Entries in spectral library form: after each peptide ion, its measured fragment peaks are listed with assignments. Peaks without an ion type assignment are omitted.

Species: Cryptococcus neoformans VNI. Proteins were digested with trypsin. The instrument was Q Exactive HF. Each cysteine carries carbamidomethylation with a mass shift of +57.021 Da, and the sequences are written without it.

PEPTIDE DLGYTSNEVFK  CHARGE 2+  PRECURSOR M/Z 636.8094
72.081 (rel. 7) (imm(V)), 74.060 (rel. 2) (imm(T)), 84.081 (rel. 2) (imm(K-NH3)), 86.097 (rel. 24) (imm(L/I)), 87.056 (rel. 1) (imm(N)),
88.040 (rel. 4) (a1), 120.081 (rel. 46) (imm(F)), 129.102 (rel. 7) (y1-H2O), 130.086 (rel. 3) (y1-NH3), 136.076 (rel. 18) (imm(Y)),
143.117 (rel. 1) (internal-LG-CO), 147.112 (rel. 11) (y1), 171.112 (rel. 2) (internal-LG), 193.097 (rel. 8) (internal-GY-CO), 201.123 (rel. 100) (a2),
221.092 (rel. 3) (internal-GY), 229.118 (rel. 38) (b2), 268.129 (rel. 1) (b3-H2O), 286.139 (rel. 32) (b3), 294.181 (rel. 8) (y2),
322.139 (rel. 1) (internal-GYT), 331.124 (rel. 1) (internal-SNE), 393.248 (rel. 3) (y3), 421.207 (rel. 9) (a4), 449.203 (rel. 5) (b4),
513.747 (rel. 4) (y9-H2O++), 522.293 (rel. 1) (y4), 550.251 (rel. 2) (b5), 723.364 (rel. 9) (y6), 824.412 (rel. 11) (y7),
1044.499 (rel. 2) (y9)
Conf.: 99%

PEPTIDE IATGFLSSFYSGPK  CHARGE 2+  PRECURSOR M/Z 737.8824
70.066 (rel. 8) (imm(P)), 74.061 (rel. 7) (imm(T)), 86.097 (rel. 100) (imm(L/I)), 120.081 (rel. 28) (imm(F)), 129.102 (rel. 9) (y1-H2O),
130.086 (rel. 2) (y1-NH3), 136.076 (rel. 2) (imm(Y)), 145.097 (rel. 2) (internal-AT-CO), 147.113 (rel. 6) (y1), 157.133 (rel. 39) (a2),
159.076 (rel. 5) (internal-TG), 173.092 (rel. 8) (internal-AT), 177.102 (rel. 2) (internal-GF-CO), 185.128 (rel. 57) (b2), 201.123 (rel. 3) (internal-LS),
205.097 (rel. 3) (internal-GF), 212.102 (rel. 5) (internal-ATG-H2O), 230.114 (rel. 2) (internal-ATG), 233.165 (rel. 7) (internal-FL-CO), 242.112 (rel. 7) (internal-SGP),
244.165 (rel. 4) (y2), 261.159 (rel. 8) (internal-FL), 268.164 (rel. 2) (b3-H2O), 286.176 (rel. 17) (b3), 288.133 (rel. 5) (internal-TGF-H2O),
301.186 (rel. 10) (y3), 306.144 (rel. 32) (internal-TGF), 318.180 (rel. 5) (internal-GFL), 325.187 (rel. 11) (b4-H2O), 343.198 (rel. 7) (b4),
377.181 (rel. 17) (internal-ATGF), 384.187 (rel. 4) (y7-H2O++), 388.218 (rel. 11) (y4), 419.228 (rel. 12) (internal-TGFL), 462.270 (rel. 15) (a5),
472.254 (rel. 15) (b5-H2O), 490.266 (rel. 20) (b5), 551.280 (rel. 6) (y5), 575.356 (rel. 3) (a6), 585.338 (rel. 7) (b6-H2O),
603.348 (rel. 7) (b6), 636.816 (rel. 3) (y12-H2O++), 645.826 (rel. 4) (y12++), 646.323 (rel. 5) (y12++ iso1), 672.333 (rel. 3) (y13-H2O++),
698.350 (rel. 6) (y6), 728.877 (rel. 9) (precursor-H2O++), 785.381 (rel. 9) (y7), 872.413 (rel. 15) (y8), 985.495 (rel. 4) (y9)
Conf.: 99%

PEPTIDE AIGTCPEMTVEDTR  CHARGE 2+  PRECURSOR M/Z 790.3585
70.066 (rel. 8) (imm(P)), 72.081 (rel. 7) (imm(V)), 86.097 (rel. 39) (imm(L/I)), 131.082 (rel. 6) (internal-GT-CO), 133.043 (rel. 31) (imm(C(cam))),
157.134 (rel. 100) (a2), 158.092 (rel. 7) (y1-NH3), 159.076 (rel. 15) (internal-GT), 175.119 (rel. 14) (y1), 185.129 (rel. 84) (b2),
229.118 (rel. 3) (internal-VE), 234.091 (rel. 3) (internal-TC-CO), 242.150 (rel. 30) (b3), 244.076 (rel. 4) (internal-TC-H2O), 254.150 (rel. 6) (internal-IGT-H2O),
262.085 (rel. 22) (internal-TC), 272.161 (rel. 3) (internal-IGT), 276.167 (rel. 89) (y2), 301.096 (rel. 61) (internal-GTC-H2O), 315.202 (rel. 14) (a4),
319.107 (rel. 41) (internal-GTC), 325.188 (rel. 29) (b4-H2O), 343.198 (rel. 59) (b4), 374.167 (rel. 4) (y3-NH3), 391.193 (rel. 21) (y3),
432.191 (rel. 4) (internal-IGTC), 475.233 (rel. 21) (a5), 485.217 (rel. 65) (b5-H2O), 503.228 (rel. 53) (b5), 520.236 (rel. 26) (y4),
539.248 (rel. 19) (y9++), 619.258 (rel. 34) (y10++), 619.307 (rel. 12) (y5), 669.786 (rel. 4) (y11++), 689.291 (rel. 11) (y12-H2O++),
698.297 (rel. 8) (y12++), 698.797 (rel. 11) (y12++ iso1), 720.354 (rel. 18) (y6), 754.840 (rel. 4) (y13++), 781.353 (rel. 14) (precursor-H2O++),
851.389 (rel. 7) (y7), 1077.488 (rel. 15) (y9)
Conf.: 99%

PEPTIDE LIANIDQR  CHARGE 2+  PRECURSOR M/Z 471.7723
84.045 (rel. 2) (imm(Q-NH3)), 86.097 (rel. 97) (imm(L/I)), 87.056 (rel. 1) (imm(N)), 88.040 (rel. 1) (imm(D)), 101.071 (rel. 3) (imm(Q)),
157.134 (rel. 2) (internal-IA-CO), 175.119 (rel. 5) (y1), 185.128 (rel. 3) (internal-IA), 186.087 (rel. 3) (internal-AN), 199.180 (rel. 100) (a2),
227.175 (rel. 40) (b2), 228.134 (rel. 1) (internal-NI), 298.212 (rel. 4) (b3), 299.171 (rel. 2) (internal-IAN), 303.177 (rel. 20) (y2),
350.175 (rel. 1) (y6-NH3++), 395.231 (rel. 1) (b4-NH3), 412.256 (rel. 2) (b4), 415.230 (rel. 1) (y7++), 418.204 (rel. 8) (y3),
525.340 (rel. 1) (b5), 531.289 (rel. 5) (y4), 645.331 (rel. 11) (y5), 699.339 (rel. 2) (y6-NH3), 716.368 (rel. 49) (y6),
829.455 (rel. 2) (y7)
Conf.: 99%